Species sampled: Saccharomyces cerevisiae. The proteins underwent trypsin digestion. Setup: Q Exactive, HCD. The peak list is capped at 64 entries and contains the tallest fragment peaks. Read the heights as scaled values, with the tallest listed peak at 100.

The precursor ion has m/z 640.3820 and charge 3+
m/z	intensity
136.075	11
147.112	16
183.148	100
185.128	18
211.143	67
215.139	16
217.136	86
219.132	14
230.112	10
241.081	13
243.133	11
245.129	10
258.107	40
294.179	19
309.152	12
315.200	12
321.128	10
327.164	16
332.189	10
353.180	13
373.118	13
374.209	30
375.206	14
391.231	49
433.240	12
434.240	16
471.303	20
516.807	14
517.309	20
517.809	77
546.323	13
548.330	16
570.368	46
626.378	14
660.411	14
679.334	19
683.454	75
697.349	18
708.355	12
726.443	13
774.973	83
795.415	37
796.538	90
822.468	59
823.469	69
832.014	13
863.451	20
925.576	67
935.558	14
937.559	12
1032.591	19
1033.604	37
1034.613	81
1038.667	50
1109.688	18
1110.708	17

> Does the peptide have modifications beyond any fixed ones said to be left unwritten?
No, nothing to report.

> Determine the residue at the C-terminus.
Residue: lysine (K).

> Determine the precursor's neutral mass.
1918.124 Da, the result of (m/z minus 1.00728) times 3.

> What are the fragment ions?
y1+ 147.112 | y3+ 315.200 | y4+ 471.303 | y5+ 570.368 | y6+ 683.454 | y7+ 796.538 | y8+ 925.576 | y9+ 1038.667 | y10+ 1109.688 | y13++ 726.443 | y14++ 774.973 | b2+ 258.107 | b6+ 697.349 | b2-NH3+ 241.081 | b3-H2O+ 353.180 | b6-H2O+ 679.334 | b8-H2O+ 863.451 | a2+ 230.112 | PTQ-H2O internal 309.152 | PTQ internal 327.164

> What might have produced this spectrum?
QELPTQLALEIIVRPAK
Estimated confidence: 0.99
Close rivals: -

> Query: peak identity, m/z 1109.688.
m/z 1109.688, ion y10+, the last 10 residues (ALEIIVRPAK), charge 1+.